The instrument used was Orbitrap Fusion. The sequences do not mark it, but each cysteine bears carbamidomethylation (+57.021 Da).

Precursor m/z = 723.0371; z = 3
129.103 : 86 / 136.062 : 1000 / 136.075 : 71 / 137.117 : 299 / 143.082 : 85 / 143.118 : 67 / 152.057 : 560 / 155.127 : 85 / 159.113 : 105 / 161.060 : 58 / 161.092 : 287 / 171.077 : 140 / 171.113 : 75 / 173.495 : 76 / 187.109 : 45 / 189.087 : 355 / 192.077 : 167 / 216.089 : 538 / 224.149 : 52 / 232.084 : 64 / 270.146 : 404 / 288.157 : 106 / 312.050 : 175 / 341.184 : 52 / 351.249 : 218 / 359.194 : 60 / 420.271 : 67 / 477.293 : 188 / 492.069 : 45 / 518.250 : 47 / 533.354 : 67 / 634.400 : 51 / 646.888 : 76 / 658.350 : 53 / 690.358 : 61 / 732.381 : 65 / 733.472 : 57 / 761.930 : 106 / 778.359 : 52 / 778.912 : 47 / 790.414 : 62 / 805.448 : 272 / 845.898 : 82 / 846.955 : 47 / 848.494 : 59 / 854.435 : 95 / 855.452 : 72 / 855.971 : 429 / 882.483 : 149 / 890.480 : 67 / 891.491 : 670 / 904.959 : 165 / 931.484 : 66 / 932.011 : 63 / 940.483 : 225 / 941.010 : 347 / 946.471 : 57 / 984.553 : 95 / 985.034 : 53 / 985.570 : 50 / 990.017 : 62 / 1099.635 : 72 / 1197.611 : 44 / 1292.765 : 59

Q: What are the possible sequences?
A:
#1 TSVATSTEGK[+8.0142]DK[+8.0142]DVTLS[+79.9663]PVK[+8.0142] 99%

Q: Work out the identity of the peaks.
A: 155.127 (y_1), 351.249 (y_3), 518.250 (y_4), 732.381 (y_6), 946.471 (y_8), 1197.611 (y_10), 854.435 (y_15 2+), 904.959 (y_16 2+), 940.483 (y_17 2+), 990.017 (y_18 2+), 189.087 (b_2), 288.157 (b_3), 359.194 (b_4), 137.117 (y_1-H2O), 420.271 (y_4-H3PO4), 533.354 (y_5-H3PO4), 634.400 (y_6-H3PO4), 733.472 (y_7-H3PO4), 848.494 (y_8-H3PO4), 1099.635 (y_10-H3PO4), 1292.765 (y_12-H3PO4), 646.888 (y_12-H3PO4 2+), 761.930 (y_14-H3PO4 2+), 805.448 (y_15-H3PO4 2+), 855.971 (y_16-H3PO4 2+), 891.491 (y_17-H3PO4 2+), 931.484 (y_17-H2O 2+), 984.553 (y_19-H3PO4 2+), 171.077 (b_2-H2O), 270.146 (b_3-H2O), 341.184 (b_4-H2O), 161.092 (a_2), 143.118 (VA-CO internal), 159.113 (SV-CO internal), 171.113 (VA internal), 187.109 (SV internal)

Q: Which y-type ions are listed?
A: y1, y3, y4, y6, y8, y10, y15, y16, y17 and y18.

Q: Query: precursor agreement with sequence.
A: Error +0.5 ppm vs. calculated m/z 723.0367.

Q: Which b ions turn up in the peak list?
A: b2, b3 and b4.